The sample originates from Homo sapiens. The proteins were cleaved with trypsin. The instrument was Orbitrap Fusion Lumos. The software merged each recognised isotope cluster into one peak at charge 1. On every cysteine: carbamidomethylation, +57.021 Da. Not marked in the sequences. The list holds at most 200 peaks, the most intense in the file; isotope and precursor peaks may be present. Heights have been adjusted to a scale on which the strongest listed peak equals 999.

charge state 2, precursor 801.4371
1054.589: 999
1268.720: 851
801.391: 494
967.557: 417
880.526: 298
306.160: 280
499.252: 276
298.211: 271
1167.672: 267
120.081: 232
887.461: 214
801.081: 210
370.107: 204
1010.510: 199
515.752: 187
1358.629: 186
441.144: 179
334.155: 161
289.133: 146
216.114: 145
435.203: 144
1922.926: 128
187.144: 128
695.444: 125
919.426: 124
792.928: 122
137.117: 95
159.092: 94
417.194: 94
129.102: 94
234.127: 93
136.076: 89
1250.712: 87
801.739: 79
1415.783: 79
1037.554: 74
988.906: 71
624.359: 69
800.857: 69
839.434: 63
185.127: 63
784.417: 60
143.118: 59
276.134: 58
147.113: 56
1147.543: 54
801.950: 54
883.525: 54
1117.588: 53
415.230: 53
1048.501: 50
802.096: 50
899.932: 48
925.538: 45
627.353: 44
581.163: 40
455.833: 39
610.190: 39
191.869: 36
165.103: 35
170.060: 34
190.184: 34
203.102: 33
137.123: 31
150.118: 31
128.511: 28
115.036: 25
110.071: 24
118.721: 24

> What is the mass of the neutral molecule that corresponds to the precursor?
Mass (neutral) 1600.860 Da, computed as (m/z − 1.00728) × 2.

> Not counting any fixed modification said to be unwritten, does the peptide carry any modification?
The answer is yes: a heavy SILAC label on R14.

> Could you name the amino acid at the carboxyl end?
R (arginine).

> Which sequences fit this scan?
WFTLSSGQGQVLLR[Label:13C(6)15N(4)], probability 99%

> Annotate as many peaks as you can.
185.13 (y1+) | 298.21 (y2+) | 695.44 (y6+) | 880.53 (y8+) | 967.56 (y9+) | 1054.59 (y10+) | 1167.67 (y11+) | 1268.72 (y12+) | 1415.78 (y13+) | 334.16 (b2+) | 435.20 (b3+) | 1037.55 (y10-NH3+) | 1250.71 (y12-H2O+) | 417.19 (b3-H2O+) | 306.16 (a2+) | 792.93 (precursor-NH3++) | 120.08 (Imm-F) | 159.09 (Imm-W)

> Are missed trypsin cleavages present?
The peptide contains none.

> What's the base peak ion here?
m/z 1054.589 is y10+: the last 10 residues (SSGQGQVLLR), charge 1+.